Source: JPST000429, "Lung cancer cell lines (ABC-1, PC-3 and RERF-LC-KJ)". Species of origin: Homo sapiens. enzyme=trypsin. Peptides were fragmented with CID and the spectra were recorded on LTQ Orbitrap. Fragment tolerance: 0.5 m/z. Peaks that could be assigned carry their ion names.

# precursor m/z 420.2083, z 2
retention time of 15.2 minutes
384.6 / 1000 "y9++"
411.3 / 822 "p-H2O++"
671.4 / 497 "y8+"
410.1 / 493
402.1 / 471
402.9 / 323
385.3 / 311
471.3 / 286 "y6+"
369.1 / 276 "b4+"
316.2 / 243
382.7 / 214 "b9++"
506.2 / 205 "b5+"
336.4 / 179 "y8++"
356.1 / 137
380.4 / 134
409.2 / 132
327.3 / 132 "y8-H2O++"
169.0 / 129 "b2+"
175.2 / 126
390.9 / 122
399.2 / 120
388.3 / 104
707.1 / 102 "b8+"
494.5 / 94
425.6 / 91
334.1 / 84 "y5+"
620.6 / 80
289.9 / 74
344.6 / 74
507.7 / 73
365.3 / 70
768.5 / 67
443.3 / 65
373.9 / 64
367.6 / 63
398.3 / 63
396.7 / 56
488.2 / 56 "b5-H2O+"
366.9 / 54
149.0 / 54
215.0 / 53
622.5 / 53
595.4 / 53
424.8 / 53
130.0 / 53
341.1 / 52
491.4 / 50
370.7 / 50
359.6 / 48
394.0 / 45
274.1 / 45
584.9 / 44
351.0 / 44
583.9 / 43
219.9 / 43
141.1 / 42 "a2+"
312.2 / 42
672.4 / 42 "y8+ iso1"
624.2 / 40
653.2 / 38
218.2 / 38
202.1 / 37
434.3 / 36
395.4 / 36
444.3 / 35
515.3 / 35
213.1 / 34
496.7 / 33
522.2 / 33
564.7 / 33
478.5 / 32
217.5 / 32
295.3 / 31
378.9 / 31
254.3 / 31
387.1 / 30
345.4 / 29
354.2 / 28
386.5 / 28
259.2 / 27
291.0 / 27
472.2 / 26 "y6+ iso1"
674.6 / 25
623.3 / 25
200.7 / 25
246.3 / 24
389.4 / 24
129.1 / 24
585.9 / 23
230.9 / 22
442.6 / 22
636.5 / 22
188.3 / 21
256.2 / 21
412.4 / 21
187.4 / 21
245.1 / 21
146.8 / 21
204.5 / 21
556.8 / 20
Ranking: {"APSIHGGSGG": "near certain, 99%"}
Calculated monoisotopic mass: 838.3933 Da
Precursor error: +10.4 ppm
Backbone bonds with an ion: 6 of 9
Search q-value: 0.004
Protein match: Keratin, type I cytoskeletal 19 (KRT19, P08727)
Organism: Homo sapiens
Termini: one end was not made by the enzyme
Residues whose order the peaks leave open: S3-I4, G6-S8